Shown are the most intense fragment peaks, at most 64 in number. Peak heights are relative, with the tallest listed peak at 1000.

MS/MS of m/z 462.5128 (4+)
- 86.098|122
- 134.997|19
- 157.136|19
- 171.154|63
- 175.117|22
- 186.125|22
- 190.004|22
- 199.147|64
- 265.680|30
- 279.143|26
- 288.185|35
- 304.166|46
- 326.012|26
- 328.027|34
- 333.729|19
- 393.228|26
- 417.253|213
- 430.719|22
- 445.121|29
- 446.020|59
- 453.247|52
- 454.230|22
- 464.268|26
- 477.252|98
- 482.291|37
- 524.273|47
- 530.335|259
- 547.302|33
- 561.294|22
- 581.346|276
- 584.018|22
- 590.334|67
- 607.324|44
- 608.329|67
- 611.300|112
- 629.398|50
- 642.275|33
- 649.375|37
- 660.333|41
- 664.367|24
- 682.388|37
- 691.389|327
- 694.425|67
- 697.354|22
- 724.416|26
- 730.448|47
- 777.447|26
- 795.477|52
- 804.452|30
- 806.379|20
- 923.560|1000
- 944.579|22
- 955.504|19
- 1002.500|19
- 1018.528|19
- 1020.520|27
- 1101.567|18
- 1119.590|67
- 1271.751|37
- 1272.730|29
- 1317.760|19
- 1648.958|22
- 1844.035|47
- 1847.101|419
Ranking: {"VVSDKMDKTITVLIER": 0.99}
Mods: none; Molecular formula: C80H143N21O26S; Calculated monoisotopic mass: 1846.0234 Da; Bonds covered: 9 of 15; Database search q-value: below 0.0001; Taxon: Pseudomonas fluorescens; Measured neutral mass: 1846.022 Da; Order taken from the database: S3-M6, D7-K8, T9-I10
Ion assignments: 530.335 [y4], 417.253 [y3], 86.098 [imm. L/I], 199.147 [b2], 629.398 [y5], 730.448 [y6], 304.166 [y2], 660.333 [b6], 944.579 [y8], 175.117 [y1]
Looks chimeric with: IPRDVLTIC(cam)LGK, charge 3, m/z 462.27; its peaks: 477.252 [y4], 581.346 [b5], 590.334 [y5], 694.425 [b6], 795.477 [b7]

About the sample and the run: In terms of species, the sample is from Pseudomonas fluorescens. The sample: material: cells; medium: BHI broth; time: 24 h growth; extract: whole-cell lysate, tryptic digest. The sample was digested using trypsin. Recorded on TripleTOF 6600.